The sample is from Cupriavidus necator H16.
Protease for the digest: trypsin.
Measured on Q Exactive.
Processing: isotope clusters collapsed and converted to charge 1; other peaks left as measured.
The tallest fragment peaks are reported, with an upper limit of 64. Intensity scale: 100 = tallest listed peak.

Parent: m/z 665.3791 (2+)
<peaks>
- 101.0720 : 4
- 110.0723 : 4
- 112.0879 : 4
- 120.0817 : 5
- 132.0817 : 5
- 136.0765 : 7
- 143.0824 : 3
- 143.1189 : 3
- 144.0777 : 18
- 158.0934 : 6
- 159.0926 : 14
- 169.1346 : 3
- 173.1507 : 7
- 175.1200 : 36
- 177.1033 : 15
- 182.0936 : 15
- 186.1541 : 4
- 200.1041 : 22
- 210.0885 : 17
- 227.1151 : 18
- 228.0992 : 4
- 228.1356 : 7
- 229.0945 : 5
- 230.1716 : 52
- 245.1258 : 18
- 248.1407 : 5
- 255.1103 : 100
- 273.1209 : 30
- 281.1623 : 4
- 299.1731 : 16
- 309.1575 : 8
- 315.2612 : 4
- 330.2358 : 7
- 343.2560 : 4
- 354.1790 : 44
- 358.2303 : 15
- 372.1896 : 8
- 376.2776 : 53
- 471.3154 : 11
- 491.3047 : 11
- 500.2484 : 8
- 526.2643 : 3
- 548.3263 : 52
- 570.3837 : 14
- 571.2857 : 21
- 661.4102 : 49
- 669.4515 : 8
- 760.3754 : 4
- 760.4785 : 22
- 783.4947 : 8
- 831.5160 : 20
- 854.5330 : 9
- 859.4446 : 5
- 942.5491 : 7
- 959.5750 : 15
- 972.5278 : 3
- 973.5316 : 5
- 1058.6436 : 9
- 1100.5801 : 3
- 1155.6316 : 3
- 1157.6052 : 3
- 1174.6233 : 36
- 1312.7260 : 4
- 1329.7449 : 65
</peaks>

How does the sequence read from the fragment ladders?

At charge 2+, a precursor m/z of 665.3791 gives a neutral mass of 1328.744 Da.

Series: y; read from: C-terminus; start: water plus a proton (19.018):
y1 175.1200: +156.1022 = R
y? 760.3754: +585.2554 = a gap, left open
y? 859.4446: +99.0692 = V
y? 972.5278: +113.0832 = L/I
Last y ion to whole peptide (MH+): 357.22 = Q with the terminal +229.16

b series | from N-terminus | start H+ (1.007):
b1 358.2303: +357.2230 = Q with the terminal +229.16
b2 471.3154: +113.0851 = L/I
b3 570.3837: +99.0683 = V
b4 669.4515: +99.0678 = V
b5 783.4947: +114.0432 = N
b6 854.5330: +71.0383 = A
b8 1155.6316: +301.0986 = a gap that may be D + W (this step gives no order)
What is left from the last b ion to MH+ less water: 156.11 = R

The steps fix (tmt)-QLVVNA[301.0986]R, where a mass stands for residues that they leave open. Any L could be I.

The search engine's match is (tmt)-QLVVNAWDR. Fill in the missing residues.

301.0986 = WD (calculated 301.106)
Calculated mass 1328.740 Da; observed 1328.744 Da.

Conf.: confident
Fragment annotation: precursor 1329.7449, cleaved tag 230.1716, y1 175.1200, y2-NH3 273.1209, b1 358.2303, W immonium 159.0926, b3 570.3837, b2 471.3154, b6 854.5330, b4 669.4515, b5 783.4947, a1 330.2358, y1-NH3 158.0934, y7 859.4446, R-NH3 immonium 112.0879, Q immonium 101.0720, y6 760.3754, y8 972.5278, b8 1155.6316